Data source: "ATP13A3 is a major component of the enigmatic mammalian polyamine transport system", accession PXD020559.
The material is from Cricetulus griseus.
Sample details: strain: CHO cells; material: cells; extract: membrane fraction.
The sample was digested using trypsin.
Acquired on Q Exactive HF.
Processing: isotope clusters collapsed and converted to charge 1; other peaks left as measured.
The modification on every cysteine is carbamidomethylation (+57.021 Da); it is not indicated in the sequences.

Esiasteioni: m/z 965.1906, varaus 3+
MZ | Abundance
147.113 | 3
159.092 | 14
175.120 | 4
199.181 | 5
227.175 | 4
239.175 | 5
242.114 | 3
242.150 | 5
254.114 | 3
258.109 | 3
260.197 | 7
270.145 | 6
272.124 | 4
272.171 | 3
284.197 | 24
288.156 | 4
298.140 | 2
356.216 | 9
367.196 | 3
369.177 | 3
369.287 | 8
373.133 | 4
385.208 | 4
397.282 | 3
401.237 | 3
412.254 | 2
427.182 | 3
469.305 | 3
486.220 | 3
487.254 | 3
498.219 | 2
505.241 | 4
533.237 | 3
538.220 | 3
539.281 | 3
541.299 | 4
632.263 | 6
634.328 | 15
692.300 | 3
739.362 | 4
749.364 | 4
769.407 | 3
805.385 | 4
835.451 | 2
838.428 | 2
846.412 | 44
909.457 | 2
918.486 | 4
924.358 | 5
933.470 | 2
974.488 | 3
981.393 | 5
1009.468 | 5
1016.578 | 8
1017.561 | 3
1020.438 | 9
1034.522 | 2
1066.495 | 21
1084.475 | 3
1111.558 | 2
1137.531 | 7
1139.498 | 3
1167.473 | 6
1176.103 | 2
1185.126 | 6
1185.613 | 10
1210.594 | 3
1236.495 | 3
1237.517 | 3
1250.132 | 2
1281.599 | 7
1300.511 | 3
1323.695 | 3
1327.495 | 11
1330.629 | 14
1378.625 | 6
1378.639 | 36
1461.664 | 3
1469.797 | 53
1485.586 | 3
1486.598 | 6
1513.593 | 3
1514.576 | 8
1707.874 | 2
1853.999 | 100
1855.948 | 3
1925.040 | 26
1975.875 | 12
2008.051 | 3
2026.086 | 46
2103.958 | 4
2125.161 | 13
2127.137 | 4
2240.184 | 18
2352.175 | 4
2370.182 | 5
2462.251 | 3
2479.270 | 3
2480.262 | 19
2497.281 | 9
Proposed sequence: LGLIQEDVTAPSSLPIQDRPESSTVLK
Confidence: high
Elemental formula: C126H213N33O44
Precursor error: +1.9 ppm
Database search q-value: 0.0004
Neutral mass: 2892.550 Da
Residues the ladder does not order: L1-L3, P11-L14, P15-D18, P20-V25
Labelled peaks:
  147.113 y1+
  199.181 int. LI-CO
  227.175 int. LI
  242.150 int. IQ
  254.114 int. PSS-H2O
  258.109 int. QE
  260.197 y2+
  270.145 int. TAP
  272.124 int. PSS
  284.197 b3+
  288.156 int. SSL
  369.287 a4+
  385.208 int. PSSL
  397.282 b4+
  401.237 int. STVL
  412.254 int. GLIQ
  486.220 int. IQED
  769.407 b7+
  1016.578 y9+
  1017.561 b19++
  1176.103 y22-H2O++
  1185.126 y22++
  1469.797 y13+
  1853.999 y17+
  1925.040 y18+
  2026.086 y19+
  2125.161 y20+
  2240.184 y21+
  2352.175 y22-NH3+
  2479.270 y23-H2O+
  2480.262 y23-NH3+
  2497.281 y23+